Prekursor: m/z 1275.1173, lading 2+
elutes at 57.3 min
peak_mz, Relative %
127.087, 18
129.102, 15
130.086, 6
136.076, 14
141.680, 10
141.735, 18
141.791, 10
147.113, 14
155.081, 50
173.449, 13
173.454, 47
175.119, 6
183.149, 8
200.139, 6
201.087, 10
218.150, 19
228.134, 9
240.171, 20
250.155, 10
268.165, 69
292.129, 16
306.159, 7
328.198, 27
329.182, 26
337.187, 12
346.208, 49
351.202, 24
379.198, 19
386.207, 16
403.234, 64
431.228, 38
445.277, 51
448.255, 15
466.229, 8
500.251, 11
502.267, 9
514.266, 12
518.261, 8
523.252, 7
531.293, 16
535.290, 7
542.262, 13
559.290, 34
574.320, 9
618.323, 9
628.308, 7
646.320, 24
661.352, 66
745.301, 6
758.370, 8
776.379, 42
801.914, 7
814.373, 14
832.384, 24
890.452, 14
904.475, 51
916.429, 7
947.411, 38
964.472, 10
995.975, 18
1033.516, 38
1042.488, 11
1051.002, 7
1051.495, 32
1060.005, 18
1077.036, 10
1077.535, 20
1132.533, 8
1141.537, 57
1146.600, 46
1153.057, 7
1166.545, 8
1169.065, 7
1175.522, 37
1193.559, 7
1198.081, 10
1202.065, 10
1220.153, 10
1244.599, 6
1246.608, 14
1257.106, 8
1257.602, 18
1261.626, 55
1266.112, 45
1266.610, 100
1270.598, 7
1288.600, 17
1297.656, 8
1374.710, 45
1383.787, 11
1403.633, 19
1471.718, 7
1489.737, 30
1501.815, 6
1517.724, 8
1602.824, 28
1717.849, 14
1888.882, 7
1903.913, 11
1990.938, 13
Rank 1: GPLYQSGEDLDIDLEKDSEVQAK
Match confidence: near certain
Formula: C109H173N27O43
Calculated mass: 2548.2181 Da
Precursor mass error: +0.8 ppm
Bonds covered: 21 of 22
Protein match: D-glycerate transporter (SMUL_0617, A0AA86E1M0)
Protein positions: 198-220
Measured neutral mass: 2548.220 Da
Residues whose order the peaks leave open: G7-E8
Ion assignments: 1266.610 [p-17^2+] | 268.165 [b3] | 661.352 [y6] | 403.234 [a4] | 1141.537 [y20^2+] | 1261.626 [y11] | 445.277 [y4] | 904.475 [y8] | 155.081 [b2] | 346.208 [y3] | 1146.600 [y10] | 1266.112 [p-18^2+] | 1374.710 [y12] | 776.379 [y7] | 431.228 [b4] | 947.411 [b9] | 1033.516 [y9] | 1175.522 [b11] | 559.290 [b5] | 1051.495 [y19-17^2+] | 1489.737 [y13] | 1602.824 [y14] | 328.198 [y3-18] | 329.182 [y3-17] | 646.320 [b6] | 832.384 [b8] | 240.171 [a3] | 218.150 [y2] | 1403.633 [b13] | 1060.005 [y19^2+] | 127.087 [a2] | 995.975 [y18^2+] | 1288.600 [b12] | 531.293 [a5] | 292.129 [YQ internal] | 129.102 [y1-18] | 814.373 [b8-18] | 1717.849 [y15] | 147.113 [y1] | 1246.608 [y22^2+] | 136.076 [Y immonium] | 542.262 [b5-17] | 1990.938 [y18] | 1042.488 [b10-18] | 1903.913 [y17] | 1198.081 [y21^2+] | 250.155 [b3-18] | 1202.065 [b22^2+] | 618.323 [a6] | 502.267 [PLYQ internal] | 228.134 [VQ internal] | 574.320 [y5] | 758.370 [y7-18] | 1132.533 [y20-18^2+] | 1166.545 [b21^2+] | 628.308 [b6-18] | 1471.718 [y13-18] | 1270.598 [b12-18] | 1193.559 [b22-17^2+] | 801.914 [y14^2+] | 1051.002 [y19-18^2+] | 1888.882 [b17] | 1244.599 [y11-17] | 200.139 [y2-18] | 130.086 [y1-17]

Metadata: Organisms in this study: Sulfurospirillum multivorans and Sulfurospirillum cavolei NBRC 109482. Experimental condition: material: cells; extract: crude extract, short SDS gel cleanup. Digestion protease: trypsin. Spectra from Orbitrap Fusion, fragmentation method HCD.